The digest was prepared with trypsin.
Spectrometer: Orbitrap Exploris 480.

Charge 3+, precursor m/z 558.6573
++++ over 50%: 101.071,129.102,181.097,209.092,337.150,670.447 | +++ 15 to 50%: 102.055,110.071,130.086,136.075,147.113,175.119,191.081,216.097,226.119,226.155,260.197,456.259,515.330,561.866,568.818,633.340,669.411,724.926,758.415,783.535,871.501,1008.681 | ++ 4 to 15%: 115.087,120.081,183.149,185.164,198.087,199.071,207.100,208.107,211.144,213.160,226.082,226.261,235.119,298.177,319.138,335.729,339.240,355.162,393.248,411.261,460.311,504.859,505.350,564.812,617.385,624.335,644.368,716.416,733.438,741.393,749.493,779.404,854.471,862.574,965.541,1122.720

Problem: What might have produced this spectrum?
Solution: [Gln->pyro-Glu]-QPQSQNPKLPLSILK (0.99)

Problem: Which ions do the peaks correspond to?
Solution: y1 = 147.113; y2 = 260.197; y4 = 460.311; y6 = 670.447; y6^2+ = 335.729; y7 = 783.535; y9 = 1008.681; y10 = 1122.720; y10^2+ = 561.866; y12^2+ = 669.411; y13^2+ = 733.438; b2 = 209.092; b3 = 337.150; y1-H2O = 129.102; y1-NH3 = 130.086; y11-NH3^2+ = 617.385; y13-NH3^2+ = 724.926; b2-H2O = 191.081; b3-H2O = 319.138; a2 = 181.097; internal LP-CO = 183.149; internal QS-H2O = 198.087; internal LP = 211.144; internal QS = 216.097; internal PQ = 226.119; internal PK = 226.155; internal PLS = 298.177; internal PKL = 339.240; internal LPLS = 411.261; imm Q = 101.071

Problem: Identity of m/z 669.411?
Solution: You are looking at y12^2+ at m/z 669.411, which corresponds to the last 12 residues (SQNPKLPLSILK), charge 2+.

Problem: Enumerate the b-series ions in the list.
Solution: b2 and b3.

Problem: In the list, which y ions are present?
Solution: y1, y2, y4, y6, y7, y9, y10, y12 and y13.

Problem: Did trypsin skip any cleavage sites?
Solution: Yes: after K8 (1 in all).